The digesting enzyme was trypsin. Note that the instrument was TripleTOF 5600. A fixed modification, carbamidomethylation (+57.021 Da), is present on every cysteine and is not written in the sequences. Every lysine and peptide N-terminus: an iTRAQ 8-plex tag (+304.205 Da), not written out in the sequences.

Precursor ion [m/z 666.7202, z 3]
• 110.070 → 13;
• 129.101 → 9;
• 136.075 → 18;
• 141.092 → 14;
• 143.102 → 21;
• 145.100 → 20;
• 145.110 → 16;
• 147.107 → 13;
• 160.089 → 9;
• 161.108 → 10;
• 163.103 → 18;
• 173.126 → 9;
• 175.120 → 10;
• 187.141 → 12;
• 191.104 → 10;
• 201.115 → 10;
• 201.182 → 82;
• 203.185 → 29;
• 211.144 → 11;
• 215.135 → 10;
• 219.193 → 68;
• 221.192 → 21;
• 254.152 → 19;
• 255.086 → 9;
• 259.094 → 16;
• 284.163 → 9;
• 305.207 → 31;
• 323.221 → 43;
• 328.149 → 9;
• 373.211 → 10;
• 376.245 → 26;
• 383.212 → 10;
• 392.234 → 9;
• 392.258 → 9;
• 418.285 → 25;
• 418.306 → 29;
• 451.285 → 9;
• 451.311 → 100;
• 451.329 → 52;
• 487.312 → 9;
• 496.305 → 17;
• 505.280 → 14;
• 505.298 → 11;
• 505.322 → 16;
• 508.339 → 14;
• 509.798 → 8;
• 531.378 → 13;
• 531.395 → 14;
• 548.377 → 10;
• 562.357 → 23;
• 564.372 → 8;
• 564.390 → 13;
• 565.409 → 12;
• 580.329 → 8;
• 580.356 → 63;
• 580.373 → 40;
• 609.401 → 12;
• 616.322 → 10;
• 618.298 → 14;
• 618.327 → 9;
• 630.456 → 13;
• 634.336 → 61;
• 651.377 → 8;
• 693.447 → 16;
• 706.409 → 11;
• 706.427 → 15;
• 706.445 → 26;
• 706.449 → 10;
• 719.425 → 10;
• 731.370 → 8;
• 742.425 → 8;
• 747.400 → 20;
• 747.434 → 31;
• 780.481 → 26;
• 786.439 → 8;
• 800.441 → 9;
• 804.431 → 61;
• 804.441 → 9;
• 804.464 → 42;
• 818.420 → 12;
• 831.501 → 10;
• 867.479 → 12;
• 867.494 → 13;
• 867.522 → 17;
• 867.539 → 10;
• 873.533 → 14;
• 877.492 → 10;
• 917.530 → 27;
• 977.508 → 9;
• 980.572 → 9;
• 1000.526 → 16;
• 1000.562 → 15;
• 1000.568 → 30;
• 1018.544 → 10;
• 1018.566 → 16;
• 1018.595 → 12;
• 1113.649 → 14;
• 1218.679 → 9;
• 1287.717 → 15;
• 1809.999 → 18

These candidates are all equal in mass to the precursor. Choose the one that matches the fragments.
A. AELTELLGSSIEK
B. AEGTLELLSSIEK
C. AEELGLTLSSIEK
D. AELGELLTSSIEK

AEELGLTLSSIEK, option C. Matched b and y ions stand at 10 for A, 10 for B, 13 for C and 11 for D.

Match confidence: 99%
Peak assignments: y1 (451.31); y2 (580.36); y3 (693.45); y4 (780.48); y5 (867.52); y11 2+ (747.43); b1 (376.25); b2 (505.30); b3 (634.34); b5 (804.44); b6 (917.53); b7 (1018.57); b9 (1218.68); y2-H2O (562.36); b3-H2O (616.32); b5-H2O (786.44); b7-H2O (1000.56); b8-H2O (1113.65); b10-H2O (1287.72)